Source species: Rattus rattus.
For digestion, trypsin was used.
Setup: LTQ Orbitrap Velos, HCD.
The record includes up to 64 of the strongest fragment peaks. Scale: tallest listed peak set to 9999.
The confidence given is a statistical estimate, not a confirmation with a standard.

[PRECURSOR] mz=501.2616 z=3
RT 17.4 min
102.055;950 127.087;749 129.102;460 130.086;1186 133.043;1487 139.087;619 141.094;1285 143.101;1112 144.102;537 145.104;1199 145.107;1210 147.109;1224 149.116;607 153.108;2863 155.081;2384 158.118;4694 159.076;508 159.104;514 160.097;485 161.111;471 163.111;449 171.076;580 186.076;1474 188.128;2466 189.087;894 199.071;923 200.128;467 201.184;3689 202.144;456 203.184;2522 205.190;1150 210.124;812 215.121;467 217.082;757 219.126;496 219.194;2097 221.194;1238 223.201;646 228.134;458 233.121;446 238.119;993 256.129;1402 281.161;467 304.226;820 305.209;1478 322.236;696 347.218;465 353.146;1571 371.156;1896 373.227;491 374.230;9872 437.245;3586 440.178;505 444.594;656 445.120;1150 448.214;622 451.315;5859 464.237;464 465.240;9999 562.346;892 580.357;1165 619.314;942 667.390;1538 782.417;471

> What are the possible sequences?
{"(+304.21)-C(+57.02)PGTDSEK(+304.21)": "very high"}

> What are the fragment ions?
451.315 = y1, 580.357 = y2, 667.390 = y3, 782.417 = y4, 465.240 = b1, 619.314 = b3, 562.346 = y2-H2O, 437.245 = a1, 238.119 = int. PGT-H2O, 256.129 = int. PGT, 371.156 = int. PGTD, 102.055 = immonium E, 133.043 = immonium C(cam), 305.209 = cleaved tag

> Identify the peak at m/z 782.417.
The ion y4 accounts for m/z 782.417: the last 4 residues (DSEK), charge 1+.